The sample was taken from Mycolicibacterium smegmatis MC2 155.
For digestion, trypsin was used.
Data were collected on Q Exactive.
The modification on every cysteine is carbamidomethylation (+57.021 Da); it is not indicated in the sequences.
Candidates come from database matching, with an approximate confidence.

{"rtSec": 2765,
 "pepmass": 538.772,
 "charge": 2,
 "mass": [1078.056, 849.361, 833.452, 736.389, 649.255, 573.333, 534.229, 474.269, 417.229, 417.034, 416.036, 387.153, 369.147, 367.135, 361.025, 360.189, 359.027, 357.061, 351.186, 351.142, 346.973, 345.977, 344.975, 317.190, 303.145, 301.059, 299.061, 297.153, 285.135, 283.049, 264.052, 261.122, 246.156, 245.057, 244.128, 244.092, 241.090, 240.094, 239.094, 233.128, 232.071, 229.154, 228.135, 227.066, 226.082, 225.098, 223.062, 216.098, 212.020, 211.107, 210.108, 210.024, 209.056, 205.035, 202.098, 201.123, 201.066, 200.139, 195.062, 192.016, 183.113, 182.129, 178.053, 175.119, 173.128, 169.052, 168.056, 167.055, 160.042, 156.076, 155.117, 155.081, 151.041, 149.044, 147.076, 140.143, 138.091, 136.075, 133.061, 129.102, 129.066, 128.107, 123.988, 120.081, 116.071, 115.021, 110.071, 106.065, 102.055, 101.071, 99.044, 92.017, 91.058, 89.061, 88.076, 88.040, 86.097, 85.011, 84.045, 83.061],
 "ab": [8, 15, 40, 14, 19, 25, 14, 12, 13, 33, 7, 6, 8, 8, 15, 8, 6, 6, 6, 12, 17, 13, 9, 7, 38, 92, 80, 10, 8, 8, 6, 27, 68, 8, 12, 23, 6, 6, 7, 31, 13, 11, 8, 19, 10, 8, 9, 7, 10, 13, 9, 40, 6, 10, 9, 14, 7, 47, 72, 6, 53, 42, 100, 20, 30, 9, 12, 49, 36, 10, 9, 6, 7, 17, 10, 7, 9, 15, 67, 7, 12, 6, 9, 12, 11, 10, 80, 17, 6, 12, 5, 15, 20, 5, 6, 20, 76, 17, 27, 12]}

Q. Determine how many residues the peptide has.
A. The peptide is 9 residues long.

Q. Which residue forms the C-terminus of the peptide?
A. R (arginine).

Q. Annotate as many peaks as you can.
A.
| m/z | ion |
|---|---|
| 84.045 | immonium Q-NH3 |
| 86.097 | immonium L/I |
| 88.040 | a1 |
| 101.071 | immonium Q |
| 136.075 | immonium Y |
| 175.119 | y1 |
| 216.098 | a2 |
| 226.082 | b2-H2O |
| 227.066 | b2-NH3 |
| 244.092 | b2 |
| 246.156 | y2 |
| 360.189 | y6-NH3^2+ |
| 417.229 | y7^2+ |
| 474.269 | y4 |
| 573.333 | y5 |
| 833.452 | y7 |

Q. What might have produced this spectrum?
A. DQPYVLDAR
Match probability: 99%

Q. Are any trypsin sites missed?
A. No missed cleavages.

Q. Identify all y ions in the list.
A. y1, y2, y4, y5 and y7.